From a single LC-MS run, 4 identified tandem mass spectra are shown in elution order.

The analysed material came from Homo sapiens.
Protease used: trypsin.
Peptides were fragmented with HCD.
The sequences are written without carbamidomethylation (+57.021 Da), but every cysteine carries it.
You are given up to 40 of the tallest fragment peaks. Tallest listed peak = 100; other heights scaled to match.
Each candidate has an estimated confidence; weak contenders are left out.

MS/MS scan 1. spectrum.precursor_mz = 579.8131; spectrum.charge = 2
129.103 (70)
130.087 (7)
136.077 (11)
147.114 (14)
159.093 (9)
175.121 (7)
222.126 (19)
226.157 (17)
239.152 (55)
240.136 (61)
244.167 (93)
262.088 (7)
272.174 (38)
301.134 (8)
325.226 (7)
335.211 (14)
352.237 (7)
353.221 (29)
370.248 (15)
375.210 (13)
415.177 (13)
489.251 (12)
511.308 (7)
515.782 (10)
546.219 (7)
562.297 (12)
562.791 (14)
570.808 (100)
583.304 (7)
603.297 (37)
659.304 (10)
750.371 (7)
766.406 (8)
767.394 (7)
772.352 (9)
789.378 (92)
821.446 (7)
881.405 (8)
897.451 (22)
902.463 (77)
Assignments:
129.103: y1-18
130.087: y1-17
147.114: y1
159.093: imm(W)
226.157: y2-18
239.152: b2-18
240.136: b2-17
244.167: y2
301.134: int WN
352.237: b3-18
353.221: b3-17
370.248: b3
375.210: y3
415.177: int WNN
489.251: y4
515.782: y8(2+)
546.219: int WNNM
570.808: p-18(2+)
603.297: y5
766.406: b6-18
767.394: b6-17
772.352: y6-17
789.378: y6
897.451: b7-18
902.463: y7
Candidate sequences:
1) QKIWNNMPK, 99%
Mods: none | Formula: C52H83N15O13S | Bond coverage: 8 of 8 | Protein match: Cytoplasmic dynein 2 light intermediate chain 1 (DYNC2LI1, Q8TCX1) | Organism: Homo sapiens

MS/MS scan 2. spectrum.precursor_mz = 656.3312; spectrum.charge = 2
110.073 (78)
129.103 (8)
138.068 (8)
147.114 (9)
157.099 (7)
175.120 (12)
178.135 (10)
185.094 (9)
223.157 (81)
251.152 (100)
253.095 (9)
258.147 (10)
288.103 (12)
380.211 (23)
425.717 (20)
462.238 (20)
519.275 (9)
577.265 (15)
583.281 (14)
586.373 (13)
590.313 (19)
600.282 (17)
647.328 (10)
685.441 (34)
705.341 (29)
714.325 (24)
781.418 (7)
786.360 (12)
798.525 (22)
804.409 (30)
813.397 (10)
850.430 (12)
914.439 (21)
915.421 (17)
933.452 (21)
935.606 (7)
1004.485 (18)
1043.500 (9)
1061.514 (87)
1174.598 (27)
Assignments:
110.073: imm(H)
129.103: y1-18
147.114: y1
223.157: a2
251.152: b2
253.095: int HD
258.147: y2-18
380.211: b3-18
425.717: b7(2+)
462.238: y3
577.265: y4
583.281: b9(2+)
647.328: p-18(2+)
714.325: y5
813.397: y6
850.430: b7
914.439: y7
1043.500: y8-18
1061.514: y8
1174.598: y9
Candidate sequences:
1) HLFTVHDWEK, 99%
Mods: none | Formula: C62H86N16O16 | Bond coverage: 8 of 9 | Protein match: Cytoplasmic dynein 2 heavy chain 1 (DYNC2H1, Q8NCM8) | Organism: Homo sapiens

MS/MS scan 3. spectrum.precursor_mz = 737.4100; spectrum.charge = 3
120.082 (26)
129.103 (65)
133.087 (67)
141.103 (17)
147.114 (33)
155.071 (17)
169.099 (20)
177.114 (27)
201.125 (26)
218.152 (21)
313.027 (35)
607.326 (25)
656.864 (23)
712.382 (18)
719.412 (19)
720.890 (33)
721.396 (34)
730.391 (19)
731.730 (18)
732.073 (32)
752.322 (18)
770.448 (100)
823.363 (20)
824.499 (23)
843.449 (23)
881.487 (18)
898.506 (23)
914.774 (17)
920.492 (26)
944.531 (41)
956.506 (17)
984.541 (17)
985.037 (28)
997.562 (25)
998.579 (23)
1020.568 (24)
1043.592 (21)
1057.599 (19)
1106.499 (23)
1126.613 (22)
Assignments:
129.103: y1-18
147.114: y1
201.125: y2-17
218.152: y2
607.326: b10(2+)
656.864: b11(2+)
712.382: b12-17(2+)
720.890: b12(2+)
721.396: b12(2+) 13C
731.730: p-17(3+)
770.448: y7
881.487: y8-17
898.506: y8
920.492: y16(2+)
956.506: b8
984.541: y17(2+)
985.037: y17(2+) 13C
997.562: y9
1126.613: y10
Candidate sequences:
1) KNKIDDELKEVQPLVNEAK, 99%
Mods: none | Formula: C96H164N26O33 | Bond coverage: 9 of 18 | Protein match: Cytoplasmic dynein 2 heavy chain 1 (DYNC2H1, Q8NCM8) | Organism: Homo sapiens

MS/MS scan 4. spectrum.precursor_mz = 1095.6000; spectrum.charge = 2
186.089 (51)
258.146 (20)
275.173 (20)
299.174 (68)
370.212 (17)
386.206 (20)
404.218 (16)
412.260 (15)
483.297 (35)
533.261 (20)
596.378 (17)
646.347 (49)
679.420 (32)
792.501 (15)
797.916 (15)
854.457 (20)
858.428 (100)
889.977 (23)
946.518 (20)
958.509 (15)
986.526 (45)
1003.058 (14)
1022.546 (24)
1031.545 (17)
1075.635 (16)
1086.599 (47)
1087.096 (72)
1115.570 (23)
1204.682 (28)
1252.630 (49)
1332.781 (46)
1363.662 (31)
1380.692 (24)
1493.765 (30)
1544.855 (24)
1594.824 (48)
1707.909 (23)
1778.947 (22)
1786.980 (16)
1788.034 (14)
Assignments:
186.089: b2
258.146: y2-17
275.173: y2
299.174: b3
386.206: y3-18
404.218: y3
412.260: b4
483.297: b5
533.261: y4
596.378: b6
646.347: y5
679.420: b7-18
792.501: b8-18
797.916: y13(2+)
854.457: y14(2+)
858.428: y7
889.977: y15(2+)
946.518: y16(2+)
986.526: y8
1003.058: y17(2+)
1022.546: b18(2+)
1075.635: b10
1086.599: p-18(2+)
1087.096: p-17(2+)
1115.570: y9
1204.682: b11
1252.630: y10
1332.781: b12
1363.662: y11-17
1380.692: y11
1493.765: y12
1544.855: b14
1594.824: y13
1707.909: y14
1778.947: y15
1786.980: b16
Candidate sequences:
1) GQLLALTIQHEKPDLEEQK, 99%
Mods: none | Formula: C96H160N26O32 | Bond coverage: 16 of 18 | Protein match: Cytoplasmic dynein 2 heavy chain 1 (DYNC2H1, Q8NCM8) | Organism: Homo sapiens